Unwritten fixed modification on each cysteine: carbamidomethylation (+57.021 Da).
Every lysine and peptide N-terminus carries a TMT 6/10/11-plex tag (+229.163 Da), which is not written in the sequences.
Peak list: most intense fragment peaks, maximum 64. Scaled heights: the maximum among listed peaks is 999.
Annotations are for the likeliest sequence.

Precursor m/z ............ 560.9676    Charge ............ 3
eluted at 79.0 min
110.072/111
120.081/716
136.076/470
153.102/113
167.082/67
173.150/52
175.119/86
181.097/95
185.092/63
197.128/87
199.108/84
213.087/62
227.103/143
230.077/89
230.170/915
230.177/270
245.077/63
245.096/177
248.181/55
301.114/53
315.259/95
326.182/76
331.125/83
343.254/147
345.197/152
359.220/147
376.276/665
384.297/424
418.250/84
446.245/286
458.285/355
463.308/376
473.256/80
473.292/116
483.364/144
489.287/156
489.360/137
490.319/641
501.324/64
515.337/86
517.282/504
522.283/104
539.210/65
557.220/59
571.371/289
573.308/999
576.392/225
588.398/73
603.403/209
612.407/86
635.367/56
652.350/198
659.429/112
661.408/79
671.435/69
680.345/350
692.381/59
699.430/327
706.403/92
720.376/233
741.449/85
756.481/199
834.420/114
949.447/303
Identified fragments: {"immonium F": 120.081, "whole tag": 230.170, "a1+": 315.259, "b1+": 343.254, "y1+": 376.276, "b2+": 458.285, "y2-NH3+": 473.292, "y2+": 490.319, "b3+": 573.308, "y3+": 603.403, "a4+": 692.381, "b4+": 720.376, "b5+": 834.420, "b6+": 949.447}
Leading candidate: IDDFNDELNK
Assignment confidence: firm, 99%
PTMs: only the fixed ones
Formula: C68[13C]8H119N15[15N]2O25
Monoisotopic mass: 1679.8772 Da
Backbone bonds with an ion: 9 of 9
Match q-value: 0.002
From protein: NACHT, LRR and PYD domains-containing protein 2 (NLRP2, Q9NX02)
Location: 1020-1029
Taxon: Homo sapiens
Residues whose order the peaks leave open: none

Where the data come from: Sample source (organism): Homo sapiens. The sample: run type: fraction series; material: cells; fraction: 3. Proteolysis: trypsin. Fragmentation was carried out by HCD, with Q Exactive HF as the instrument.